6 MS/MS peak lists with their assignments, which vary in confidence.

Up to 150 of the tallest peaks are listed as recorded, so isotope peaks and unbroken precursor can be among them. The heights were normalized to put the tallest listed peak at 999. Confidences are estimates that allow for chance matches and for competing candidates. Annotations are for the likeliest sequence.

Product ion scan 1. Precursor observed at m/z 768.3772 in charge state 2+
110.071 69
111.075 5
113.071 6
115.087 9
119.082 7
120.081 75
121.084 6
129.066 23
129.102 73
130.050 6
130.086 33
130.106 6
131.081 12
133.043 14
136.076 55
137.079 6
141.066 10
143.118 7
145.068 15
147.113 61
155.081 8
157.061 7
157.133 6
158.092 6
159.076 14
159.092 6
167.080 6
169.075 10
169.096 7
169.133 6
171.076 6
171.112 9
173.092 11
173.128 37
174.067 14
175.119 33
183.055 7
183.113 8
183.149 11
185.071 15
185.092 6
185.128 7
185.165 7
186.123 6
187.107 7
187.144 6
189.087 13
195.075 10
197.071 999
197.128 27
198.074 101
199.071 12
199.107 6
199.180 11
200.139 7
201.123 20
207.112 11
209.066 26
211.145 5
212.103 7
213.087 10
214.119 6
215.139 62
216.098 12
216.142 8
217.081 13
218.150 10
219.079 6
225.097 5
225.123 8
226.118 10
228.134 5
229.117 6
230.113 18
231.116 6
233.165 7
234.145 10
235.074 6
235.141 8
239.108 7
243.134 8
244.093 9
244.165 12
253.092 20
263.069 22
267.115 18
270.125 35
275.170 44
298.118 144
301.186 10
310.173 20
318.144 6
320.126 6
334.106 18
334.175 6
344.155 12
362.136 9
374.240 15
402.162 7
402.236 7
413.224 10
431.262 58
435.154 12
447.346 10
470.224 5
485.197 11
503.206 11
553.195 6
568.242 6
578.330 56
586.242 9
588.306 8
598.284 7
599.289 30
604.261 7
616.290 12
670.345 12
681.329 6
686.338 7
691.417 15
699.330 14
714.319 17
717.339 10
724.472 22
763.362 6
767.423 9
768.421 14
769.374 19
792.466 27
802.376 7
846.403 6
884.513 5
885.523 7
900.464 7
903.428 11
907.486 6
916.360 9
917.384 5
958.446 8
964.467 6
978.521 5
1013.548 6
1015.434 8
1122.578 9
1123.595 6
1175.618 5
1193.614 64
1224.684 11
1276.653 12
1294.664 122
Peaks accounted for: nothing assigned
Leading candidate: unassigned
Observed mass: 1534.740 Da

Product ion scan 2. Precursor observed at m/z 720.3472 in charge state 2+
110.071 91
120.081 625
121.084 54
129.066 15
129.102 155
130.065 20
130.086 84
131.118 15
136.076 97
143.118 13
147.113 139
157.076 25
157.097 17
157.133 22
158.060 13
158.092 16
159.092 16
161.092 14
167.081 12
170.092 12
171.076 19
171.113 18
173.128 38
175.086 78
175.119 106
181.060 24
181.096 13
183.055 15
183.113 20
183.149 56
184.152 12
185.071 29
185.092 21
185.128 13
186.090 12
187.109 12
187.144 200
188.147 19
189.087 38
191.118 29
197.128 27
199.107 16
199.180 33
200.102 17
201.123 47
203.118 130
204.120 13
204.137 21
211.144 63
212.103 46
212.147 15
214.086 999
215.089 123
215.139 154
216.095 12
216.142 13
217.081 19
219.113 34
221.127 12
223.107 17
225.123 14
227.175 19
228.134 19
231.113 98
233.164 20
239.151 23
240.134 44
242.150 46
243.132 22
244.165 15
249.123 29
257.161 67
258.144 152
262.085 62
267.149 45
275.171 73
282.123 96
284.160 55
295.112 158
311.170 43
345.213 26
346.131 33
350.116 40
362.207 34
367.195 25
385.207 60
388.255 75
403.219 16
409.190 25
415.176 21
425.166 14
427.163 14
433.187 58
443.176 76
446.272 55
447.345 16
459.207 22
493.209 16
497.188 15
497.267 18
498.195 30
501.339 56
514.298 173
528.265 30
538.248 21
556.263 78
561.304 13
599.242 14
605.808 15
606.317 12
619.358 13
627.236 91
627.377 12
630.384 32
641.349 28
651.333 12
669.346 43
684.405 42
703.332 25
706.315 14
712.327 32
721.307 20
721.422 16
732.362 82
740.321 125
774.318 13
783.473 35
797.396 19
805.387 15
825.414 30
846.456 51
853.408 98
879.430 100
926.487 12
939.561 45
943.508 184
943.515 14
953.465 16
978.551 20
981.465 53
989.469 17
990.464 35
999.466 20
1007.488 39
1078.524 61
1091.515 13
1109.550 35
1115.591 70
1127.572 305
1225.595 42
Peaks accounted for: nothing assigned
Leading candidate: none found
Observed mass: 1438.680 Da

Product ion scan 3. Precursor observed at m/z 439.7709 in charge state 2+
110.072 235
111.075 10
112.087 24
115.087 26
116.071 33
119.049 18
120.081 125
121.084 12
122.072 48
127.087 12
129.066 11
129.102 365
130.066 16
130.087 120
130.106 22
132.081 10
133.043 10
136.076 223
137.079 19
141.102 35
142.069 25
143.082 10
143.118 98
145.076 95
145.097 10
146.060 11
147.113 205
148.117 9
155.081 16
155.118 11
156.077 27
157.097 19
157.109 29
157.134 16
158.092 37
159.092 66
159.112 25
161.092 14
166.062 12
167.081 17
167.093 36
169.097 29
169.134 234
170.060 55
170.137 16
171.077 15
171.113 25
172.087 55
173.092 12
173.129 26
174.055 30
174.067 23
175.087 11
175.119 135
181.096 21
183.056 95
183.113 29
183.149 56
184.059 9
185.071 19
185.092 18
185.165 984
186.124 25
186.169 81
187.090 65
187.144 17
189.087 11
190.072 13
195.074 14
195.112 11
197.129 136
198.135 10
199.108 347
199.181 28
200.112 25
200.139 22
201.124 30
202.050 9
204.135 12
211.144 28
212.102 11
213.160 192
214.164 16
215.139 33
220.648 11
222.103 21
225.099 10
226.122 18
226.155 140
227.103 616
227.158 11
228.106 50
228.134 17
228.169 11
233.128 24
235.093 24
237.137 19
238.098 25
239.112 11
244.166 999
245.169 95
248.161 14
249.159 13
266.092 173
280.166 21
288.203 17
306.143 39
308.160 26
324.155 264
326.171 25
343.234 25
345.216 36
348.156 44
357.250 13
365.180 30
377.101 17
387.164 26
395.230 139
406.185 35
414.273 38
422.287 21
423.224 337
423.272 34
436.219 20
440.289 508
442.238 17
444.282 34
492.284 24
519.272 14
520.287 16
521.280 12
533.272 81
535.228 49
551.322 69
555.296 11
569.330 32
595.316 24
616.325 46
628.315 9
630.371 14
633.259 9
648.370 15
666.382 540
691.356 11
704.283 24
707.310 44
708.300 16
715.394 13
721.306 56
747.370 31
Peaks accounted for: 129.102 y1-H2O, 130.087 y1-NH3, 130.106 y1-H2O+i, 147.113 y1, 148.117 y1+i, 185.165 a2, 186.169 a2+i, 213.160 b2, 214.164 b2+i, 220.648 y4^2, 226.155 y2-H2O, 227.158 y2-H2O+i, 244.166 y2, 245.169 y2+i, 306.143 internal PEP-H2O, 308.160 internal VPE-H2O, 324.155 internal PEP, 326.171 internal VPE, 343.234 y3, 423.224 internal VPEP, 551.322 y5-H2O, 569.330 y5, 648.370 y6-H2O, 666.382 y6
Leading candidate: IVPEPVPK - 70%; else something unlisted - 30%
Observed mass: 877.527 Da

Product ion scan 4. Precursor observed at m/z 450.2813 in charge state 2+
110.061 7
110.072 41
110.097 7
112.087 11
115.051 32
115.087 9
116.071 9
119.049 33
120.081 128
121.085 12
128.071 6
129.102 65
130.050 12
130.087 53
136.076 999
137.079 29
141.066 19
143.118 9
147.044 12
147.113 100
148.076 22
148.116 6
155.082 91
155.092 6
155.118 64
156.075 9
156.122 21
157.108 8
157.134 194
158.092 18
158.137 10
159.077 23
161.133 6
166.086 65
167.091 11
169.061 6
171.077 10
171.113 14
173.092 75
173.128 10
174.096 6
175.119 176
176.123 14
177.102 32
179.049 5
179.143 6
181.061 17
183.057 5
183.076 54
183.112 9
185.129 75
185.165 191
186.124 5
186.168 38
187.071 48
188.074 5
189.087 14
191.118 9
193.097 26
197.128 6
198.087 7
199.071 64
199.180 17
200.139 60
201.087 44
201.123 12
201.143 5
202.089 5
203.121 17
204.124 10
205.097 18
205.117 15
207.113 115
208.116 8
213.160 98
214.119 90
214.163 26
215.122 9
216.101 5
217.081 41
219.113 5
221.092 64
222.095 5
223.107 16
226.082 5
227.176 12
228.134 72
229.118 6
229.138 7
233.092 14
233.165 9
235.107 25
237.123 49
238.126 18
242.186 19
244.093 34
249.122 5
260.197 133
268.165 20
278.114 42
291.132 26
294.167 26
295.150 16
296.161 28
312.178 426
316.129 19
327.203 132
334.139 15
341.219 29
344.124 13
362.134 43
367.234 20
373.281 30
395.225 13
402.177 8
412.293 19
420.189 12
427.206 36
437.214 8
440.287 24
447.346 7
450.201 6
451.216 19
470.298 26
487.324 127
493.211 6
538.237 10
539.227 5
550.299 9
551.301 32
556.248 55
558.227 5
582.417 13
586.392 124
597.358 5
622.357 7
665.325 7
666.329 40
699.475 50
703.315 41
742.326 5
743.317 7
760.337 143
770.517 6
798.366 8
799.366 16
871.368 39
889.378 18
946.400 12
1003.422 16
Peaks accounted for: 129.102 y1-H2O, 130.087 y1-NH3, 147.113 y1, 148.116 y1+i, 173.092 a2, 174.096 a2+i, 183.076 b2-H2O, 201.087 b2, 202.089 b2+i, 242.186 y2-H2O, 260.197 y2, 296.161 b3-H2O, 373.281 y3, 395.225 b4-H2O, 470.298 y4-NH3, 487.324 y4, 586.392 y5, 622.357 b6-H2O, 699.475 y6, 770.517 y7
Leading candidate: EALVNILK - 98%
Modified residues: none
Cleavages seen: 7 of 7
Observed mass: 898.548 Da

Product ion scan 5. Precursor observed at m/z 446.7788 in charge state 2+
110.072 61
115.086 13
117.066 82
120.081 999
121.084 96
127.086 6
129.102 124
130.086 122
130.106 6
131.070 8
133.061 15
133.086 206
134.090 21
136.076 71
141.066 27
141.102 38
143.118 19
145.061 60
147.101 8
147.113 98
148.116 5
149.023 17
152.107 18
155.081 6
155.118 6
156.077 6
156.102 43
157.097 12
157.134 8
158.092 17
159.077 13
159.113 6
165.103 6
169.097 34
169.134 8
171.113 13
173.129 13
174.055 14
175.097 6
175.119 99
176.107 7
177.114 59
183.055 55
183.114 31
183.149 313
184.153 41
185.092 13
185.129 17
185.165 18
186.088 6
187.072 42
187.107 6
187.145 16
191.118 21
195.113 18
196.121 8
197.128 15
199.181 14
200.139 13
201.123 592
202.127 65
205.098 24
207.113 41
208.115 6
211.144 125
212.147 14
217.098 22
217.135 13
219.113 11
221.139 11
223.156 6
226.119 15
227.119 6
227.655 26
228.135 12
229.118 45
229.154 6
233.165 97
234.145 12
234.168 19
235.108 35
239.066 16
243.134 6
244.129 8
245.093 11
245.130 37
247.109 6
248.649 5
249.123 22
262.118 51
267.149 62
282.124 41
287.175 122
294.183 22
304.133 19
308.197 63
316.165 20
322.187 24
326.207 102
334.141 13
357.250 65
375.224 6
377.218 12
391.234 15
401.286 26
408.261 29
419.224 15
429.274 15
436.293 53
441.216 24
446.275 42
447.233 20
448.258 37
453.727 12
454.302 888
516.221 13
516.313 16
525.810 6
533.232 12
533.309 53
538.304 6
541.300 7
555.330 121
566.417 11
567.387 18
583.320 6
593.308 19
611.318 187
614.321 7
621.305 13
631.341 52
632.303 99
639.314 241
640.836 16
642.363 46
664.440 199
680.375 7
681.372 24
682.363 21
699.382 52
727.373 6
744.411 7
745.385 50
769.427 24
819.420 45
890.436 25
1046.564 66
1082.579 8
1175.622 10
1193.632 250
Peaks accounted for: 129.102 y1-H2O, 130.086 y1-NH3, 130.106 y1-H2O+i, 147.113 y1, 148.116 y1+i, 201.123 a2, 202.127 a2+i, 227.655 y4^2, 229.118 b2, 308.197 internal PIP, 357.250 y3, 436.293 y4-H2O, 454.302 y4, 567.387 y5, 664.440 y6
Leading candidate: DIPIPPLK - 80%; else something unlisted - 20%
Observed mass: 891.543 Da

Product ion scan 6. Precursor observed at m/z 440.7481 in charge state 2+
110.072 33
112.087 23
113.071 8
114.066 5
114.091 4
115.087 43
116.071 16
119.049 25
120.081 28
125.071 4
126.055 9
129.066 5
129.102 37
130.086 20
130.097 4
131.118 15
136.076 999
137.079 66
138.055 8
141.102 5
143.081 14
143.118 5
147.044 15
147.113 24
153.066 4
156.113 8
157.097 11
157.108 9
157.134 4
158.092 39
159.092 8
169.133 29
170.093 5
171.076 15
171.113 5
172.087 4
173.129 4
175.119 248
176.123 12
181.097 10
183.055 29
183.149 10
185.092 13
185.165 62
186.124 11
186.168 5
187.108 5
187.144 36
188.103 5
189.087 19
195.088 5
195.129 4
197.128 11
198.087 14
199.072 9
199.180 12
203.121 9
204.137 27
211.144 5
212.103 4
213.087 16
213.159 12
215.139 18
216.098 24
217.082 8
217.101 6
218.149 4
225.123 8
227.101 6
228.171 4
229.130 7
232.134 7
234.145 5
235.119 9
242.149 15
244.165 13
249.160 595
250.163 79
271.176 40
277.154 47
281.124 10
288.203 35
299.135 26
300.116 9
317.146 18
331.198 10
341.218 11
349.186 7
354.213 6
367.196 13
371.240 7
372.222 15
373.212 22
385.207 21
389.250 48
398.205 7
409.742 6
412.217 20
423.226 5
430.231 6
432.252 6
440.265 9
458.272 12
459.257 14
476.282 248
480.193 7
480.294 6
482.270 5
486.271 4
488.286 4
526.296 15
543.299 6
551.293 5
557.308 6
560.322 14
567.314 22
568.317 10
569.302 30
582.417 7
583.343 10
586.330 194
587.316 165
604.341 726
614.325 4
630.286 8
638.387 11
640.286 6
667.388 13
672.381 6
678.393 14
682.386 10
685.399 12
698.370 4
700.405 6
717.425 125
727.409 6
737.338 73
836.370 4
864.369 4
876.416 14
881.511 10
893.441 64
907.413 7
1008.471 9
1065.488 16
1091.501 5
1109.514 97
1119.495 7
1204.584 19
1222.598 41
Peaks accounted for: 112.087 Imm-R-NH3, 136.076 Imm-Y, 137.079 Imm-Y+i, 157.108 y1-H2O, 158.092 y1-NH3, 171.076 internal ST-H2O, 175.119 y1, 176.123 y1+i, 187.144 internal TI-CO, 188.103 internal QS-CO, 189.087 internal ST, 197.128 internal TI-H2O, 198.087 internal QS-H2O, 215.139 internal TI, 216.098 internal QS, 217.101 internal QS+i, 242.149 internal IQ, 249.160 a2, 250.163 a2+i, 271.176 y2-NH3, 277.154 b2, 288.203 y2, 299.135 internal QST-H2O, 317.146 internal QST, 371.240 y3-H2O, 372.222 y3-NH3, 389.250 y3, 430.231 internal IQST, 458.272 y4-H2O, 459.257 y4-NH3, 476.282 y4, 586.330 y5-H2O, 587.316 y5-NH3, 604.341 y5, 700.405 y6-NH3, 717.425 y6
Leading candidate: YIQSTIR - 98%
Modified residues: none
Cleavages seen: 6 of 6
Observed mass: 879.482 Da

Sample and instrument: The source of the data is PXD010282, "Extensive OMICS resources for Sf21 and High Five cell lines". Species in the dataset: Spodoptera frugiperda and Trichoplusia ni. Protein digestion was performed with trypsin. Where isotope peaks gave a fragment's charge, it was converted to its singly charged m/z.